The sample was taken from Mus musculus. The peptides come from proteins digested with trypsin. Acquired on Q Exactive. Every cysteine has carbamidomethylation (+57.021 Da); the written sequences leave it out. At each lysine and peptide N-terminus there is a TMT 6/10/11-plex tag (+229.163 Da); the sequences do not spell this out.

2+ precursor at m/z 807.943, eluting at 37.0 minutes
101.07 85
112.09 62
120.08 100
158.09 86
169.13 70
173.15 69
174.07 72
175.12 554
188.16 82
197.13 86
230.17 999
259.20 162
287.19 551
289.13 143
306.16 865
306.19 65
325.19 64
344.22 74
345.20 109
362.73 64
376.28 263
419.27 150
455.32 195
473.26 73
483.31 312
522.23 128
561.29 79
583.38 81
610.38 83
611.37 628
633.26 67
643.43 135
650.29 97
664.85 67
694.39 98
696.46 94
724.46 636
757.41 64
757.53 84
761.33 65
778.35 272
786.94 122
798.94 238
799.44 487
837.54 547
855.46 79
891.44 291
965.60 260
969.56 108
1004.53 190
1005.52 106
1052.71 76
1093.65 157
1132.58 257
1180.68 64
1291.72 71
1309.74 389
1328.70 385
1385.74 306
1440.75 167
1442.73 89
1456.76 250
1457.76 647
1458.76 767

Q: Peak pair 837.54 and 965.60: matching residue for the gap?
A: The observed gap, 128.06, agrees with the residue mass of glutamine (Q), 128.06.

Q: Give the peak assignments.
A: 101.07 imm. Q, 112.09 imm. R-NH3, 158.09 y1-NH3+, 169.13 int(PV-CO), 175.12 y1+, 197.13 int(PV), 230.17 intact tag, 259.20 a1+, 287.19 b1+, 289.13 y2-NH3+, 306.16 y2+, 325.19 int(PVQ), 455.32 a3+, 483.31 b3+, 522.23 y4+, 583.38 a4+, 611.37 b4+, 633.26 y5-NH3+, 650.29 y5+, 664.85 y11++, 696.46 a5+, 724.46 b5+, 761.33 y6-NH3+, 778.35 y6+, 798.94 p-H2O++, 799.44 p-NH3++, 837.54 b6+, 891.44 y7+, 965.60 b7+, 1004.53 y8+, 1093.65 b8+, 1132.58 y9+, 1180.68 b9+, 1291.72 b10-H2O+, 1309.74 b10+, 1328.70 y11+

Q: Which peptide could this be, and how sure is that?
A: GPVQLIQQSEMR (firm, 99%)

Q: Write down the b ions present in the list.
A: b1, b3, b4, b5, b6, b7, b8, b9 and b10.

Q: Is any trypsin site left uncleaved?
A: No missed sites.

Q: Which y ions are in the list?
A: y1, y2, y4, y5, y6, y7, y8, y9 and y11.

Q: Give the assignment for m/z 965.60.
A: It is b7+ at m/z 965.60: the first 7 residues (GPVQLIQ), charge 1+.